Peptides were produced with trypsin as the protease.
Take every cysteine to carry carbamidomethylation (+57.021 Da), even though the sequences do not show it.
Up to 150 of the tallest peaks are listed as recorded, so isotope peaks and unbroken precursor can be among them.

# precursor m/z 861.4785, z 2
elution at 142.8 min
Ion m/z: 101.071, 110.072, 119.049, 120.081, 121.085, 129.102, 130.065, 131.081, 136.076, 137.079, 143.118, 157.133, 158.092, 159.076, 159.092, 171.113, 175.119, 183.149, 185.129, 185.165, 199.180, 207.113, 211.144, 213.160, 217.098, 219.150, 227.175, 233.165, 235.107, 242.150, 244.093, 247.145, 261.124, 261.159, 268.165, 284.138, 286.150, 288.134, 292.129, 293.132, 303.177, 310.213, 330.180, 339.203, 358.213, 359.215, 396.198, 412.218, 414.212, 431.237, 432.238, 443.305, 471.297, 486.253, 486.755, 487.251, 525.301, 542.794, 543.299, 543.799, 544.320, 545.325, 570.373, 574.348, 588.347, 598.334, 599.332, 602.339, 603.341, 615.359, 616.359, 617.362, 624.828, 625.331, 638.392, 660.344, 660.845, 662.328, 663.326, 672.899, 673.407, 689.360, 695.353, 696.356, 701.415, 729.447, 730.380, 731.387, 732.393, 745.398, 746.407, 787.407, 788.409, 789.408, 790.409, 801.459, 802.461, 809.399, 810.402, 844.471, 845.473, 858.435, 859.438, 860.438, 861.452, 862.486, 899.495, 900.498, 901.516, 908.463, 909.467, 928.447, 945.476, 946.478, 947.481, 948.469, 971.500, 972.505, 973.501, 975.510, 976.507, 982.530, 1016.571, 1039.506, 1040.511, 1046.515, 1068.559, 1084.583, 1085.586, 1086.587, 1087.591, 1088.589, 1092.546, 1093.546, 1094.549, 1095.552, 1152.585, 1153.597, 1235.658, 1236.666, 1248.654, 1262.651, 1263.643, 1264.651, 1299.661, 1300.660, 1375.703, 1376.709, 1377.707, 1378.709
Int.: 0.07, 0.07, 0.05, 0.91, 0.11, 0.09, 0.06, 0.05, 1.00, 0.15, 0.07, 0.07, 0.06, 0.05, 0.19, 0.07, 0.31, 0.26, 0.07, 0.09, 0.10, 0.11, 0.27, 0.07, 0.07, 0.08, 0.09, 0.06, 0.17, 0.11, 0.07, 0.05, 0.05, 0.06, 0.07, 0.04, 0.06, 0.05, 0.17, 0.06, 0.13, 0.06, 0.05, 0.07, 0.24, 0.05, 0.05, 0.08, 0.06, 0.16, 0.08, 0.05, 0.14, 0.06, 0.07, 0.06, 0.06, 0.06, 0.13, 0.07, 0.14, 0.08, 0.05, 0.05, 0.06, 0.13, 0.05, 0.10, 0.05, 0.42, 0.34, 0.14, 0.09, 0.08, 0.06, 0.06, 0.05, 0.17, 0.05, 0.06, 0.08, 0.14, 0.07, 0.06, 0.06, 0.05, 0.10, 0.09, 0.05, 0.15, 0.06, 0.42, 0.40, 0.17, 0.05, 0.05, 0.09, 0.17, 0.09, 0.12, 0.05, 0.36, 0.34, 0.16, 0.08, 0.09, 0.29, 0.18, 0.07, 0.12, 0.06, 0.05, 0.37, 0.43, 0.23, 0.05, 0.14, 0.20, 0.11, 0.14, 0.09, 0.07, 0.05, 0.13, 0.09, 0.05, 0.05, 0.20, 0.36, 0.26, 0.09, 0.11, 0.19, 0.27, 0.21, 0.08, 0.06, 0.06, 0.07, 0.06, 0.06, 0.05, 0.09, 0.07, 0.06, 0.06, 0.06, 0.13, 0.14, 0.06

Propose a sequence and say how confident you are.
VLPLFLMVFPGM[Oxidation]VSR [near certain]

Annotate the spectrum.
* 175.119 = y1
* 662.328 = y6
* 809.399 = y7
* 908.463 = y8
* 1039.506 = y9
* 1152.585 = y10
* 1299.661 = y11
* 213.160 = b2
* 310.213 = b3
* 158.092 = y1-17
* 598.334 = y6-64
* 745.398 = y7-64
* 396.198 = y7-18^2
* 844.471 = y8-64
* 975.510 = y9-64
* 1088.589 = y10-64
* 1235.658 = y11-64
* 185.165 = a2
* 120.081 = F immonium
* 121.085 = F immonium isotope
* 599.332 = y6-64 isotope
* 663.326 = y6 isotope
* 746.407 = y7-64 isotope
* 810.402 = y7 isotope
* 845.473 = y8-64 isotope
* 909.467 = y8 isotope
* 976.507 = y9-64 isotope
* 1040.511 = y9 isotope
* 1153.597 = y10 isotope
* 1236.666 = y11-64 isotope
* 1300.660 = y11 isotope
Likely also present: YPWPTNVLLYAGLFSAGDALQQR (3+), giving b2 261.124, y2 303.177, y3 431.237, y4 544.320, y5 615.359, y6 730.380, y7 787.407, y9 945.476, b8 971.500, b9 1084.583, y10 1092.546, y12 1262.651, b12 1375.703